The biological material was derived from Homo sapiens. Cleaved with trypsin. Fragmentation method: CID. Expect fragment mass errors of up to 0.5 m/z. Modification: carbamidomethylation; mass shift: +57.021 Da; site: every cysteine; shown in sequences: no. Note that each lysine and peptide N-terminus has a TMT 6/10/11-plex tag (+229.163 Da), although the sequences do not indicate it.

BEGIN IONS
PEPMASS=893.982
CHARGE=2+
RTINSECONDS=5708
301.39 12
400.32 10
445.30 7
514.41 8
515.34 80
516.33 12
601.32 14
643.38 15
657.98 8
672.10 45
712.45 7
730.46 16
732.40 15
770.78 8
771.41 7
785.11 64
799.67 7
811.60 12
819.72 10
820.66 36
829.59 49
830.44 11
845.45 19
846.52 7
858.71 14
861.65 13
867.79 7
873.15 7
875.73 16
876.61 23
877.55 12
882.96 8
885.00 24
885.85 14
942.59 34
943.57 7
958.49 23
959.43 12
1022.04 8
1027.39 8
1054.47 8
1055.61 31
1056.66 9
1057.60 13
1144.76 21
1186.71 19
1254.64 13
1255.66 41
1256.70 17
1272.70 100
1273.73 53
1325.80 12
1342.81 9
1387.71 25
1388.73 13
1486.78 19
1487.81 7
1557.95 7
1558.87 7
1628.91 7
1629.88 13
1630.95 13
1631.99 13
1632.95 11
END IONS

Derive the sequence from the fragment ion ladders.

Charge 2+ and m/z 893.982 put the neutral mass of the precursor at 1785.949 Da.

y-ion ladder, read starting at the C-terminus, from H2O plus a proton (19.018):
y(n) 445.30: +426.28 = an unassigned stretch
y(n) 601.32: +156.02 = R
y(n) 732.40: +131.08 = M
y(n) 845.45: +113.05 = L/I
y(n) 958.49: +113.04 = L/I
y(n) 1057.60: +99.11 = V
y(n) 1144.76: +87.16 = S
y(n) 1272.70: +127.94 = Q
y(n) 1387.71: +115.01 = D
y(n) 1486.78: +99.07 = V
Going from the last y ion to the whole peptide (MH+): 300.18 = A with the terminal +229.16

b ions in order from the N-terminus, measured from a proton (1.007):
b1 301.39: +300.38 = A with the terminal +229.16
b2 400.32: +98.93 = V
b3 515.34: +115.02 = D
b4 643.38: +128.04 = Q
b5 730.46: +87.08 = S
b6 829.59: +99.13 = V
b7 942.59: +113.00 = L/I
b8 1055.61: +113.02 = L/I
b9 1186.71: +131.10 = M
b10 1342.81: +156.10 = R
From: last b ion; to: whole peptide (MH+ - H2O); difference: 426.14 = an unassigned stretch

Sequence with mass gaps: AVDQSVLLMR{426.28}. Leu and Ile weigh the same, so both are written L.

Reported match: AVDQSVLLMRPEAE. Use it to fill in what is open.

426.28 = PEAE (calculated 426.175)
Whole peptide: calculated 1785.950 Da, measured 1785.949.

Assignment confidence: 99%
Peak assignments:
mz,ion
1272.70,y11
515.34,b3
785.11,b12^2
1273.73,y11 13C
829.59,b6
672.10,b10^2
1255.66,y11-NH3
820.66,b13^2
942.59,b7
1055.61,b8
1387.71,y12
885.00,parent-H2O^2
958.49,y8
1144.76,y10
1486.78,y13
1186.71,b9
845.45,y7
1256.70,y11-NH3 13C
730.46,b5
732.40,y6
643.38,b4
601.32,y5
1057.60,y9
1254.64,y11-H2O
1388.73,y12 13C
516.33,b3 13C
1325.80,b10-NH3
301.39,b1
959.43,y8 13C
811.60,b6-H2O or b13-H2O^2
830.44,b6 13C
400.32,b2
1056.66,b8 13C
1342.81,b10
712.45,b5-H2O
1487.81,y13 13C
445.30,y4
846.52,y7 13C
943.57,b7 13C